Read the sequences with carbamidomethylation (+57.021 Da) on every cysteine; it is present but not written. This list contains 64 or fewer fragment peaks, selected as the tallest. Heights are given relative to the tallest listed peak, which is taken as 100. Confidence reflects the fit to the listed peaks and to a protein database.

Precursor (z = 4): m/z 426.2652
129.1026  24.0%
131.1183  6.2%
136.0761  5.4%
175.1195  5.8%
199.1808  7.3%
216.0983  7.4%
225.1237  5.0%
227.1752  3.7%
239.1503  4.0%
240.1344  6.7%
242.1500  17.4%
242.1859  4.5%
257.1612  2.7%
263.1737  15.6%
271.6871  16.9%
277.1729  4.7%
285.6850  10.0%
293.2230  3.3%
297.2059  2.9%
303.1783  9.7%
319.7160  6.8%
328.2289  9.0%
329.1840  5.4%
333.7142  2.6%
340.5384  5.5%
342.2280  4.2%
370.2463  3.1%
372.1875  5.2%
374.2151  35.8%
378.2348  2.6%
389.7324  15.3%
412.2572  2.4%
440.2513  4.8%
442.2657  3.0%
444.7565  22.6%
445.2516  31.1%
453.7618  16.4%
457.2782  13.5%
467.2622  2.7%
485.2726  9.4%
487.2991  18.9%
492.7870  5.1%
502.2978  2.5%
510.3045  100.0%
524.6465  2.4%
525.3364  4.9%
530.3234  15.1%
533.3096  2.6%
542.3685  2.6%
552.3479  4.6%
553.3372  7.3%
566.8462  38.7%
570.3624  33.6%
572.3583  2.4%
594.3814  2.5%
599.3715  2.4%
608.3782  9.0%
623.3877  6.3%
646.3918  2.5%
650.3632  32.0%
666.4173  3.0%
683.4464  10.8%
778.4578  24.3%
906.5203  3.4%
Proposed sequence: LKSQLLLQKYIAQR (firm, 99%)
Monoisotopic mass: 1701.0301 Da; Explained intensity: 76%; Backbone bonds with an ion: 12 of 13; Protein: Myosin light chain kinase 3 (MYLK3, Q32MK0); Residues: 784-797; Neutral mass: 1701.032 Da
Peak identities:
129.1026  24.0% n/a
131.1183  6.2% n/a
136.0761  5.4% immonium Y
175.1195  5.8% y1
199.1808  7.3% internal LL-28
216.0983  7.4% internal SQ
225.1237  5.0% n/a
227.1752  3.7% internal LL
239.1503  4.0% n/a
240.1344  6.7% n/a
242.1500  17.4% internal QL
242.1859  4.5% b2
257.1612  2.7% internal QK
263.1737  15.6% n/a
271.6871  16.9% n/a
277.1729  4.7% b5-17^2
285.6850  10.0% b5^2
293.2230  3.3% n/a
297.2059  2.9% n/a
303.1783  9.7% y2
319.7160  6.8% n/a
328.2289  9.0% n/a
329.1840  5.4% internal SQL
333.7142  2.6% b6-17^2
340.5384  5.5% y8^3
342.2280  4.2% b6^2
370.2463  3.1% internal LQK
372.1875  5.2% n/a
374.2151  35.8% y3
378.2348  2.6% y9^3
389.7324  15.3% y6^2
412.2572  2.4% n/a
440.2513  4.8% b4-17
442.2657  3.0% internal SQLL
444.7565  22.6% n/a
445.2516  31.1% y7-17^2
453.7618  16.4% y7^2
457.2782  13.5% b4
467.2622  2.7% n/a
485.2726  9.4% n/a
487.2991  18.9% y4
492.7870  5.1% n/a
502.2978  2.5% n/a
510.3045  100.0% y8^2
524.6465  2.4% n/a
525.3364  4.9% n/a
530.3234  15.1% y13^3
533.3096  2.6% internal LQKY
542.3685  2.6% a5
552.3479  4.6% b5-18
553.3372  7.3% b5-17
566.8462  38.7% y9^2
570.3624  33.6% b5
572.3583  2.4% n/a
594.3814  2.5% n/a
599.3715  2.4% b10-18^2
608.3782  9.0% b10^2
623.3877  6.3% y10^2
646.3918  2.5% n/a
650.3632  32.0% y5
666.4173  3.0% b6-17
683.4464  10.8% b6
778.4578  24.3% y6
906.5203  3.4% y7

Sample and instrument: Material from Homo sapiens was analysed. Cleaved with trypsin. The data were collected using HCD fragmentation.